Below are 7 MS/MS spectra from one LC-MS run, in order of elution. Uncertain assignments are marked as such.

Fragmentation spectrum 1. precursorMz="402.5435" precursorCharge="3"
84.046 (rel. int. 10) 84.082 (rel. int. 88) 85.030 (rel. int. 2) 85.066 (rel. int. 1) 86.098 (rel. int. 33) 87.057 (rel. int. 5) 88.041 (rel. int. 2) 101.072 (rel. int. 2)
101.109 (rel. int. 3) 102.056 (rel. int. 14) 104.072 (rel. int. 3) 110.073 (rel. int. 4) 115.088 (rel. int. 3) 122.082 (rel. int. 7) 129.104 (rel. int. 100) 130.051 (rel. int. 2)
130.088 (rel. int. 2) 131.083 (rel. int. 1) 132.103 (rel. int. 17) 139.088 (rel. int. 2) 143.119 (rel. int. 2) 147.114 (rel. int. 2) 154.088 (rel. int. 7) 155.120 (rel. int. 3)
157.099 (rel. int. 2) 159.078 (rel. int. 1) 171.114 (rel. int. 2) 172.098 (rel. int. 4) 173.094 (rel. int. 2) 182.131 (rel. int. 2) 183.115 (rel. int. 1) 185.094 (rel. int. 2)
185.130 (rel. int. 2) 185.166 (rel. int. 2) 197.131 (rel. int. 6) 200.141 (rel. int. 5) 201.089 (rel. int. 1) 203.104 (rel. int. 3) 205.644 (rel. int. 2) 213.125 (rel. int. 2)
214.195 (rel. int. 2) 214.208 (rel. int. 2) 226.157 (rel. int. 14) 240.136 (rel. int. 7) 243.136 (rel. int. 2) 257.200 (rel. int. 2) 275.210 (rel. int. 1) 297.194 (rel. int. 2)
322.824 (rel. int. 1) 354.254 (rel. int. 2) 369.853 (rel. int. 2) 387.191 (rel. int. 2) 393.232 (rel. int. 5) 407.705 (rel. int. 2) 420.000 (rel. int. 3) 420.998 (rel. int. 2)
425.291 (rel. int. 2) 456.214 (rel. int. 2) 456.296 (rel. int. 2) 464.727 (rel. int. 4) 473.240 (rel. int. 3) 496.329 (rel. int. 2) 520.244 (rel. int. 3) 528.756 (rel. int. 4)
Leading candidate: KEEKTTNNEL
Est. probability: 90%
Molecular formula: C49H84N14O21 | Bonds covered: 3 of 9 | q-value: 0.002 | Source protein: Coiled-coil domain-containing protein 112 (CCDC112, Q8NEF3) | Protein's organism: Homo sapiens | Precursor neutral mass: 1204.609 Da | Order taken from the database: K1-E3, K4-N8
Fragment assignments:
84.08 immonium K-NH3
86.10 immonium L/I
132.10 y1
102.06 immonium E
84.05 immonium E-H2O
240.14 b2-H2O
87.06 immonium N
464.73 b8-NH3 2+
528.76 b9-H2O 2+
473.24 b8 2+
101.11 a1
243.14 y2-H2O
387.19 b3
185.09 b3-H2O 2+
407.71 b7-NH3 2+

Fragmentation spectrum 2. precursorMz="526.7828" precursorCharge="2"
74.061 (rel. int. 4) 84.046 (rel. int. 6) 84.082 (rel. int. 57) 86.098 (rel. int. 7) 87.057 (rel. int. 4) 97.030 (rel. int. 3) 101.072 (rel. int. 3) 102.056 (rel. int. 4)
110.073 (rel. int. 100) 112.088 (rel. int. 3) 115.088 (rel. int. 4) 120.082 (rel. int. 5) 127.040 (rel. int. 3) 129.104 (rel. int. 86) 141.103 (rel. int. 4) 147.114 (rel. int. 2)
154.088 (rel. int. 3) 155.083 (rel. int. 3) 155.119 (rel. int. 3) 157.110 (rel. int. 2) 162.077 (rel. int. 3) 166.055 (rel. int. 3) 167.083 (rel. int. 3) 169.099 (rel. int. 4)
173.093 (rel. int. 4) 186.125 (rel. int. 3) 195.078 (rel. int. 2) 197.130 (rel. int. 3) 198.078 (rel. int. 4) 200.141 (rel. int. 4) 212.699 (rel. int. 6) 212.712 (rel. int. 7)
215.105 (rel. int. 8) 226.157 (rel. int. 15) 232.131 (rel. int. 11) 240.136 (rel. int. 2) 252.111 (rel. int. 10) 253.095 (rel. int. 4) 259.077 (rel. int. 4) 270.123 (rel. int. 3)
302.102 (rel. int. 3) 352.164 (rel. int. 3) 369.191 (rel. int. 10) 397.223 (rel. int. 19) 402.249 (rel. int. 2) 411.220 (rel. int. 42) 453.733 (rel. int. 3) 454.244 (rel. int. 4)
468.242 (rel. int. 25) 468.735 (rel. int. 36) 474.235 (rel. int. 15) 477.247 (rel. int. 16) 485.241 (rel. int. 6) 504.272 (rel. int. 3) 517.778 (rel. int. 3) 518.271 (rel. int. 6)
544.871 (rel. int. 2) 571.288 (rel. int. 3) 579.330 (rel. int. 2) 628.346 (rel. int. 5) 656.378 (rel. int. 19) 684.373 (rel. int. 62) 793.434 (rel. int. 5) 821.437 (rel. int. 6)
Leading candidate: RTSEPLHNV
Est. probability: 99%
Molecular formula: C44H73N15O15 | Bonds covered: 5 of 8 | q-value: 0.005 | Source protein: Mitotic checkpoint serine/threonine-protein kinase BUB1 (BUB1, O43683) | Protein's organism: Homo sapiens | Precursor neutral mass: 1051.551 Da | Order taken from the database: R1-E4
Fragment assignments:
110.07 immonium H
684.37 b6
411.22 b7 2+
468.24 b8 2+
656.38 a6
477.25 internal EPLH
474.24 b4
232.13 y2
369.19 y3
252.11 internal HN
215.11 y2-NH3
86.10 immonium L/I
518.27 prec-NH3 2+
84.05 immonium E-H2O
821.44 b7
793.43 a7
87.06 immonium N
74.06 immonium T
102.06 immonium E
352.16 y3-NH3
517.78 prec-H2O 2+
112.09 immonium R-NH3
571.29 b5
579.33 y5

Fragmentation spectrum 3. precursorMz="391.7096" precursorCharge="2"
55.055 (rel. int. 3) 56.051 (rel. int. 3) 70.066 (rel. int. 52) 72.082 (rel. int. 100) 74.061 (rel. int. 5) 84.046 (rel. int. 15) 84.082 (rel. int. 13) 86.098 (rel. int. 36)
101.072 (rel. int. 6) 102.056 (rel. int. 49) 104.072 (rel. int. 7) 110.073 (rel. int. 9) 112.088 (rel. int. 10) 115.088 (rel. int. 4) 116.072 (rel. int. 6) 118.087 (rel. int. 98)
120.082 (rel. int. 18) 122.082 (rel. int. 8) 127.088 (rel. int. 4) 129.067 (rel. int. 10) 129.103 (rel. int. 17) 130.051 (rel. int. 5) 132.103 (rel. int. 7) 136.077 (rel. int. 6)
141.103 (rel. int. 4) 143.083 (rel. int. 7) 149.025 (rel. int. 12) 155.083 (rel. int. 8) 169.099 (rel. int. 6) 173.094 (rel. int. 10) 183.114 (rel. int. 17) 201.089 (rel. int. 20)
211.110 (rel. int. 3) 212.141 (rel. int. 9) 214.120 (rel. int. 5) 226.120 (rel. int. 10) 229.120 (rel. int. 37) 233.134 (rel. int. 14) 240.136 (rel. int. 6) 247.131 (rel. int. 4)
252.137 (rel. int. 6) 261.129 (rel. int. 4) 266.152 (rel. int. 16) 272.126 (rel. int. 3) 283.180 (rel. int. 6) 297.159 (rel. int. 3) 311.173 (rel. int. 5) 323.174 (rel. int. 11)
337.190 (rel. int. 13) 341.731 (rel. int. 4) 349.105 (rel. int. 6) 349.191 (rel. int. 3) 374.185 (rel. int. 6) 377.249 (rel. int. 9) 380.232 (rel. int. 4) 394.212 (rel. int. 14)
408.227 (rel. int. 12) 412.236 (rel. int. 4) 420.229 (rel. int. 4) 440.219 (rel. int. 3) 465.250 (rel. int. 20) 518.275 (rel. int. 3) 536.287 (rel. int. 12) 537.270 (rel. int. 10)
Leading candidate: AGPPAAAEV
Est. probability: 95%
Molecular formula: C34H55N9O12 | Bonds covered: 7 of 8 | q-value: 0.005 | Source protein: Ankyrin repeat domain-containing protein 17 (ANKRD17, O75179) | Protein's organism: Homo sapiens | Precursor neutral mass: 781.405 Da | Order taken from the database: A1-G2
Fragment assignments:
72.08 immonium V
118.09 y1
70.07 immonium P
102.06 immonium E
229.12 y2-H2O
201.09 internal AE
465.25 b6
266.15 internal PPA
84.05 immonium E-H2O
394.21 b5
337.19 internal PPAA
408.23 internal PPAAA
536.29 b7
323.17 b4
129.07 b2
173.09 internal AE-CO
537.27 internal PPAAAE
226.12 b3
155.08 internal GP
143.08 internal AA
240.14 internal PAA
169.10 internal PA
101.07 a2
252.14 internal GPP
214.12 internal AAA
311.17 internal PAAA
247.13 y2
141.10 internal PA-CO
115.09 internal AA-CO
127.09 internal GP-CO
518.28 b7-H2O
272.13 internal AAE
440.22 internal PAAAE

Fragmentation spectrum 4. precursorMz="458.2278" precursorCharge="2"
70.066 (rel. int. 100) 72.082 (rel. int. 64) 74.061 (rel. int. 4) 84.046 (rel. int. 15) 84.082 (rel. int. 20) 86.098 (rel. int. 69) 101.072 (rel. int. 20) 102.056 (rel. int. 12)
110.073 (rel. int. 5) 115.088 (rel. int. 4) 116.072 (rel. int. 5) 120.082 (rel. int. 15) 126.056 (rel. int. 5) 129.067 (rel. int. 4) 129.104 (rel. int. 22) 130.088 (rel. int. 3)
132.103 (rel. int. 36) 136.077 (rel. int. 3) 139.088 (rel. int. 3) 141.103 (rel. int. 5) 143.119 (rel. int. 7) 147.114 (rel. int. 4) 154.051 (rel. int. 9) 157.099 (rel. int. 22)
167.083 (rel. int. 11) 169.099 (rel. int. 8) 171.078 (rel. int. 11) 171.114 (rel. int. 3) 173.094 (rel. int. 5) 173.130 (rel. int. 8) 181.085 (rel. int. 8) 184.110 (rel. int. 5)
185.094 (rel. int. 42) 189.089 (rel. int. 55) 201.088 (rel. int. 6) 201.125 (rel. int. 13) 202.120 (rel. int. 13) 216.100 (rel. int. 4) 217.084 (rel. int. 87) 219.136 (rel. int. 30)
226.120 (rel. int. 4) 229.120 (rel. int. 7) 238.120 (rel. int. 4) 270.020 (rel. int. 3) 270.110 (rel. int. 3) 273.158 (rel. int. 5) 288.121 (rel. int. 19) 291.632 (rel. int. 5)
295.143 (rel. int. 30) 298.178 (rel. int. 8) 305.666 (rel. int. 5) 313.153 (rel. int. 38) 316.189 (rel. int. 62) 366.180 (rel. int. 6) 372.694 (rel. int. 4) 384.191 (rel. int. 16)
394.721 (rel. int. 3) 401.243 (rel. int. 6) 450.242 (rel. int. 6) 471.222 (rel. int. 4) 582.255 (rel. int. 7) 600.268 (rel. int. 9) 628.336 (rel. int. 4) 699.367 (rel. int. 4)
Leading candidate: SEAPSQPSL
Est. probability: 99%
Molecular formula: C38H62N10O16 | Bonds covered: 5 of 8 | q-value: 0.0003 | Source protein: DNA-binding protein SMUBP-2 (IGHMBP2, P38935) | Protein's organism: Homo sapiens | Precursor neutral mass: 914.441 Da | Order taken from the database: S1-E2, P4-Q6
Fragment assignments:
70.07 immonium P
217.08 b2
86.10 immonium L/I
316.19 y3
189.09 a2
185.09 internal PS
313.15 internal PSQ
132.10 y1
295.14 internal PSQ-H2O
219.14 y2
157.10 internal PS-CO
101.07 immonium Q
288.12 b3
384.19 internal APSQ
84.05 immonium E-H2O
201.13 y2-H2O
102.06 immonium E
167.08 internal PS-H2O
600.27 b6
169.10 internal AP
298.18 y3-H2O
582.26 b6-H2O
201.09 internal EA
173.09 internal EA-CO
141.10 internal AP-CO
226.12 internal QP
216.10 internal SQ
628.34 y6
699.37 y7
270.11 b3-H2O

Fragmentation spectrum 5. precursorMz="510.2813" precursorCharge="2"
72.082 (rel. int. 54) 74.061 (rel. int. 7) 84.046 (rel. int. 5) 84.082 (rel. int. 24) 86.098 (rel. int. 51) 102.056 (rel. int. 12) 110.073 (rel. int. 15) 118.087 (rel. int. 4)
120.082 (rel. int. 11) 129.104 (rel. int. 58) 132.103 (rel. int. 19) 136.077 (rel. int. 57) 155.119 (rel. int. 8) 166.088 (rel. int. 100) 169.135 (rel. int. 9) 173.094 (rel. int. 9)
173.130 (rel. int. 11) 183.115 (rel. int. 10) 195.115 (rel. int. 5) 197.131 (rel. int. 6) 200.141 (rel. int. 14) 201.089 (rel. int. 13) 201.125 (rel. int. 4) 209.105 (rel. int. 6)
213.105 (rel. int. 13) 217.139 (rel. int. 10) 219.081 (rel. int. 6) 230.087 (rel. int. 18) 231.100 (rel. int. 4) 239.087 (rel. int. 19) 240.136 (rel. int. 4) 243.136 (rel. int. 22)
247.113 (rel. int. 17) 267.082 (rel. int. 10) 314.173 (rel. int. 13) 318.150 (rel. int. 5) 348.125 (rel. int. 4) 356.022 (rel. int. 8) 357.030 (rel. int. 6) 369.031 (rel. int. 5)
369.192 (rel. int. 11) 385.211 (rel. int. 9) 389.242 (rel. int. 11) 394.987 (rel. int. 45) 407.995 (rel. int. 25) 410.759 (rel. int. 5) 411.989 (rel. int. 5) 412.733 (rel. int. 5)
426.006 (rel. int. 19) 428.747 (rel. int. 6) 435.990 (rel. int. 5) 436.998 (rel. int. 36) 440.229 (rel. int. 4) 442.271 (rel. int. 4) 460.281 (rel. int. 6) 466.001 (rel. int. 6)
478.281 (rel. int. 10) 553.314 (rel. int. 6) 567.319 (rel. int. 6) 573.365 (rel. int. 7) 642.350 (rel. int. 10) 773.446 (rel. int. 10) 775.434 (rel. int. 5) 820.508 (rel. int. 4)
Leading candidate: VM(ox)AELAKEL
Est. probability: 99%
Molecular formula: C44H78N10O15S | Bonds covered: 6 of 8 | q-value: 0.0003 | Source protein: Glutaredoxin-3 (GLRX3, O76003) | Protein's organism: Homo sapiens | Precursor neutral mass: 1018.548 Da | Order taken from the database: V1-M2, K7-E8
Fragment assignments:
72.08 immonium V
86.10 immonium L/I
84.08 immonium K-NH3
243.14 y2-H2O
132.10 y1
247.11 b2
314.17 internal AEL
102.06 immonium E
389.24 y3
773.45 y7
183.12 b2-CH4SO
478.28 prec-CH4SO 2+
385.21 internal AELA
573.37 y5
460.28 y4
567.32 b6-CH4SO
84.05 immonium E-H2O
318.15 b3
348.13 internal M(ox)AE
442.27 y4-H2O

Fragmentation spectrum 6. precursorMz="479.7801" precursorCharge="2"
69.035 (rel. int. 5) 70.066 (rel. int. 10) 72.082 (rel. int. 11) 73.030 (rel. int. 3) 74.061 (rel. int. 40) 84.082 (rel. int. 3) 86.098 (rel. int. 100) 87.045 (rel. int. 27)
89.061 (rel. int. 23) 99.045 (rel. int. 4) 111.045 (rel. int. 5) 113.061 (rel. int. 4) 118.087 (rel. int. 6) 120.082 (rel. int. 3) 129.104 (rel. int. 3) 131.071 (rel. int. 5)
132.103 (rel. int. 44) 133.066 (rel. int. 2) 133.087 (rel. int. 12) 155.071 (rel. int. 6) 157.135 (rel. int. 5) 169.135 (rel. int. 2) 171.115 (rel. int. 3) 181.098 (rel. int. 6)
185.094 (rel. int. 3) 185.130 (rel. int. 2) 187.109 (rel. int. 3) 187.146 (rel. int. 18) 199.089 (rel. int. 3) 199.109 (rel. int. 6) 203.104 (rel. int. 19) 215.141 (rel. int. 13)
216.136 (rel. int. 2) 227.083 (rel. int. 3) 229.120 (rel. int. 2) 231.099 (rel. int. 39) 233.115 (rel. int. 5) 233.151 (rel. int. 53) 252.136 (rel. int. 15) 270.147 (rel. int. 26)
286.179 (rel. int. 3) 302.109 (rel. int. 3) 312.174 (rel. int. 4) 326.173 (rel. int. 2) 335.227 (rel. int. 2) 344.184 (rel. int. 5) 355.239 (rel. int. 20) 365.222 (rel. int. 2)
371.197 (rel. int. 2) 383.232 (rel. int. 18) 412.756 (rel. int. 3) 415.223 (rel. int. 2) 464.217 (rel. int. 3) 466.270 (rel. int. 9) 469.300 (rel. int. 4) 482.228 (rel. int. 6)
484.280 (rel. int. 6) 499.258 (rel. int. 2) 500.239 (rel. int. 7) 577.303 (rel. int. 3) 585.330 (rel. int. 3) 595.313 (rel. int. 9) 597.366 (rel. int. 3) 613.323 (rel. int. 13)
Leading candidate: unassigned
Precursor neutral mass: 957.546 Da

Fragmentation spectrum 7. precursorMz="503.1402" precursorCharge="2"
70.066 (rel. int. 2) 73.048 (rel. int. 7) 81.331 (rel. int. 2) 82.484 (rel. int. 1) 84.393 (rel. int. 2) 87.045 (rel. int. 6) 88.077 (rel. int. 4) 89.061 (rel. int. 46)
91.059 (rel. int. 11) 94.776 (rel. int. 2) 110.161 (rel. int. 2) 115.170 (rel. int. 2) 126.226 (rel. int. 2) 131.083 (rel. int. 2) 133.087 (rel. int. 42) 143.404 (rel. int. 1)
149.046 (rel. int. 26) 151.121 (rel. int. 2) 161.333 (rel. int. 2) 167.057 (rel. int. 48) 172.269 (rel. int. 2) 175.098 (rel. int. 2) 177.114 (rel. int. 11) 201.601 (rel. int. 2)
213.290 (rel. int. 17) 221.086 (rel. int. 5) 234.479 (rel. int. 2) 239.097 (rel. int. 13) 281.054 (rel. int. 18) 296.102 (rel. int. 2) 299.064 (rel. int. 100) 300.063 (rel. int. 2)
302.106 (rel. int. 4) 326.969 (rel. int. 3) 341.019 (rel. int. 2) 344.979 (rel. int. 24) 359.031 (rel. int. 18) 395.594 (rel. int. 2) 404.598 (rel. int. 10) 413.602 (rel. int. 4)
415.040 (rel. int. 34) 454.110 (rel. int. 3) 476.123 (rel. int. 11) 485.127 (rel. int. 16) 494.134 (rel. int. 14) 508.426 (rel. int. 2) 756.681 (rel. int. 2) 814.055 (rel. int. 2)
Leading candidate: no reliable match
Precursor neutral mass: 1004.266 Da

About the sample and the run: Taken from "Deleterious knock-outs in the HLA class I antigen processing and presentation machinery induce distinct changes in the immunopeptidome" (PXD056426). Source organism: Homo sapiens. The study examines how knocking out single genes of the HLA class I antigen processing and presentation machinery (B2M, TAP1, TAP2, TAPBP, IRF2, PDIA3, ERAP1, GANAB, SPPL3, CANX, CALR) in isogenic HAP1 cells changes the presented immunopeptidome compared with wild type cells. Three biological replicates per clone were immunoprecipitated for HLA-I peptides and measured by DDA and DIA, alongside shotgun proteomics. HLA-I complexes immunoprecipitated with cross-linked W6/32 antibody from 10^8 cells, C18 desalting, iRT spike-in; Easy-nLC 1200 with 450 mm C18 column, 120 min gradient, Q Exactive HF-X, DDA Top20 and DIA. The sample: strain: HAP1; material: cultured cells; extract: HLA class I immunopeptides (W6/32 immunoprecipitation). No digest: the peptides were measured without adding a protease. Frag. method: HCD.